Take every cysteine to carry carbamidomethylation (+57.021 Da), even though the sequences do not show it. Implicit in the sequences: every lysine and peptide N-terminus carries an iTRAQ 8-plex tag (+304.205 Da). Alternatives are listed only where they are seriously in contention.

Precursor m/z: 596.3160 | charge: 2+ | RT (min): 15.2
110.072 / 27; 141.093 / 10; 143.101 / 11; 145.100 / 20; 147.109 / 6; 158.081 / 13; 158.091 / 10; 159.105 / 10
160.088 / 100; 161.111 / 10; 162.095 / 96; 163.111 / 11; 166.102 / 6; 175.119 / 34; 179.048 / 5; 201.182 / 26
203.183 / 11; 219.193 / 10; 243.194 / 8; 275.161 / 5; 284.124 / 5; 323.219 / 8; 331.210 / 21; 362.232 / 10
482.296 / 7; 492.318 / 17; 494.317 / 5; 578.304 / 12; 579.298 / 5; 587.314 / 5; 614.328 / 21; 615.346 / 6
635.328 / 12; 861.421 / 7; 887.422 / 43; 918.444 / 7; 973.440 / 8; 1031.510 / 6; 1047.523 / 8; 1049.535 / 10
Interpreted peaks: y1 +R (175.119), y3 +GV (331.210), y6 +GPQ(deam) (614.328), b1 +G (362.232), b3 +SE (578.304), b4 +G (635.328), b6 +PQ(deam) (861.421), b7 +G (918.444), y1-NH3 (158.091), p-H2O^2 (587.314), internal-EGP (284.124)
Best candidate: GSEGPQ(deam)GVR [high, 98%]
Formula: C42[13C]7H82N15[15N]O18
Calculated mass: 1190.6198 Da
Mass error: -2.0 ppm
Explained intensity: 22%
Cleavages seen: 6 of 8
Measured neutral mass: 1190.617 Da

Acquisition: This one is from Homo sapiens. The sample: material: uterosacral ligament connective tissue. Proteolytic enzyme: trypsin. Mass spectrometer: Q Exactive.